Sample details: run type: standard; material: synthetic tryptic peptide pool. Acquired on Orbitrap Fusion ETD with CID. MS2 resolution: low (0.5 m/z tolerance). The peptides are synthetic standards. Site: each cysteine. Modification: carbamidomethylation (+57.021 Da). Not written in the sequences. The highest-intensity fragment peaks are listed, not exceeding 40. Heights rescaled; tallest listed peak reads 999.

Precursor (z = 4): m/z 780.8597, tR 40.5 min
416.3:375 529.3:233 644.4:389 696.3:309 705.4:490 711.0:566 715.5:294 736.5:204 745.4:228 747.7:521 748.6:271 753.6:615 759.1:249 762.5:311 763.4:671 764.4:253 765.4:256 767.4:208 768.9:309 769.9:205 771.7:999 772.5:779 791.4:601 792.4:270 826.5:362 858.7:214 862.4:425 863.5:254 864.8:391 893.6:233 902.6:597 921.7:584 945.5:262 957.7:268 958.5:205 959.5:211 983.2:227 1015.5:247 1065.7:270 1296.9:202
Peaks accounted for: y4 = 416.3; y5 +I = 529.3; y6 +D = 644.4; y7 +F = 791.4; y8 +A = 862.4; b16²⁺ = 893.6; b18²⁺ +ED = 1015.5; b19³⁺ +T = 711.0; b20³⁺ +Q = 753.6; b23²⁺ +AFD = 1296.9; b23³⁺ = 864.8; b24³⁺ +I = 902.6; b25³⁺ +G = 921.7; b6-NH3 = 696.3; b8-H2O = 945.5; b7 or b22³⁺ = 826.5; y7 M+1 = 792.4; y8 M+1 = 863.5
Leading candidate: DIRDNVIHYDDEGGGEEDTQAFDIGALR - 99%
Molecular formula: C131H198N38O51 | Precursor mass error: +0.9 ppm | Explained intensity: 48% | Bond coverage: 9 of 27 | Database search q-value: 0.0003 | Neutral mass: 3119.410 Da | Order not fixed by the main ion series: D1-E16, E17-D18, A26-R28